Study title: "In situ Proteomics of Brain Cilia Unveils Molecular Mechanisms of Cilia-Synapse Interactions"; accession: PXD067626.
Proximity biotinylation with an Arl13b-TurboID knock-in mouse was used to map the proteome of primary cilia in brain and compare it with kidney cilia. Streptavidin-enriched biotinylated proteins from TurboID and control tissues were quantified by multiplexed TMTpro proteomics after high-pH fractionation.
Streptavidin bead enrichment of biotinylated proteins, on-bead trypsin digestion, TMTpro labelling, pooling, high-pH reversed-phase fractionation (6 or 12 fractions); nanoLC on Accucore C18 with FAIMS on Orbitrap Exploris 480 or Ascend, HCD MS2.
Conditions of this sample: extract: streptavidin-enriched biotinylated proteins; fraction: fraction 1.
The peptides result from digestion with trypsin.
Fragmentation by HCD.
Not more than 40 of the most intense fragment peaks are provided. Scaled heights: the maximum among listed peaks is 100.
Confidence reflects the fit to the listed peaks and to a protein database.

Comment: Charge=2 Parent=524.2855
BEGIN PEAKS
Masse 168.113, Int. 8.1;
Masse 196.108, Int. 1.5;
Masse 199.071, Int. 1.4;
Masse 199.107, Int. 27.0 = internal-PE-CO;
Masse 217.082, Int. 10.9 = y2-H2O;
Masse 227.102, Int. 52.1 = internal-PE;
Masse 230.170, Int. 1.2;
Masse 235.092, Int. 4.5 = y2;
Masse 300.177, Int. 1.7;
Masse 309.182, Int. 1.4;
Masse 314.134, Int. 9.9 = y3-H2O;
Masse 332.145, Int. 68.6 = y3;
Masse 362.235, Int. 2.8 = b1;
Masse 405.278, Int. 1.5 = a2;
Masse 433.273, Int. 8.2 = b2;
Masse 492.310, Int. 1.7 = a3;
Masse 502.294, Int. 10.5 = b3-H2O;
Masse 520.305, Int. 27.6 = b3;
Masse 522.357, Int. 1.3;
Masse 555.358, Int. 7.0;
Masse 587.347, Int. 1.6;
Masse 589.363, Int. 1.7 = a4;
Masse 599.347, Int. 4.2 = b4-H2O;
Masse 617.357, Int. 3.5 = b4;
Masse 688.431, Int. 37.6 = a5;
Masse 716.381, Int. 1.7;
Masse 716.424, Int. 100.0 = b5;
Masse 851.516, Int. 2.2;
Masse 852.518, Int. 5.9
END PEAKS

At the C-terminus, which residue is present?
S, that is, serine.

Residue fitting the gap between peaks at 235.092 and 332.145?
Gap of 97.053 observed, consistent with residue mass 97.053 for proline (P).

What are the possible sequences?
* [TMTpro]-GASPVPES (prob. 99%)

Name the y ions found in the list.
y2 and y3.

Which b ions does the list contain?
b1, b2, b3, b4 and b5.